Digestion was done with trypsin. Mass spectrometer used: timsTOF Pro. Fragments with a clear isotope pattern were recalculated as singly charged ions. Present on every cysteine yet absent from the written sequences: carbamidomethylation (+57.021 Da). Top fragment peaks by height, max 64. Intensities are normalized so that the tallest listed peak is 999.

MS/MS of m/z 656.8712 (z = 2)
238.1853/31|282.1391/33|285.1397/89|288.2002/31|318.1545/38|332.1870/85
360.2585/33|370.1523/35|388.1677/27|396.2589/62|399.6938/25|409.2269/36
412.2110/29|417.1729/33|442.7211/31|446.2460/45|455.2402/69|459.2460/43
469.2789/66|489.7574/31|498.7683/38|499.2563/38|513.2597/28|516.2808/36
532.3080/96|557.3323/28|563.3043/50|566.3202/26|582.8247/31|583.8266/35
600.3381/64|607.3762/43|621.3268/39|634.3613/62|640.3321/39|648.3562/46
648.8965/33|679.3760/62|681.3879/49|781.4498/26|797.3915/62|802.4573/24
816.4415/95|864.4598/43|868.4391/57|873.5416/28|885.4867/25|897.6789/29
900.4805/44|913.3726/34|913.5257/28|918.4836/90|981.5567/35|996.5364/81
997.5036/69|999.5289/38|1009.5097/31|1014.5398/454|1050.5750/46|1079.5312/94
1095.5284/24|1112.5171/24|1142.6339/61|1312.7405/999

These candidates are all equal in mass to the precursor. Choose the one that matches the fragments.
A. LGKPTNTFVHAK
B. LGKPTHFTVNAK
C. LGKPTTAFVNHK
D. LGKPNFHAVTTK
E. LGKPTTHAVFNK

Answer: B

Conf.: almost certain
Peak identities: 332.1870 (y3) | 396.2589 (b4) | 459.2460 (y8(2+)) | 498.7683 (y9-H2O(2+)) | 499.2563 (y9-NH3(2+)) | 532.3080 (y5) | 563.3043 (y10-NH3(2+)) | 583.8266 (b11(2+)) | 600.3381 (y11(2+)) | 634.3613 (b6) | 648.3562 (parent-NH3(2+)) | 679.3760 (y6) | 781.4498 (b7) | 816.4415 (y7) | 864.4598 (b8-H2O) | 981.5567 (b9) | 996.5364 (y9-H2O) | 997.5036 (y9-NH3) | 1014.5398 (y9) | 1142.6339 (y10) | 1312.7405 (parent)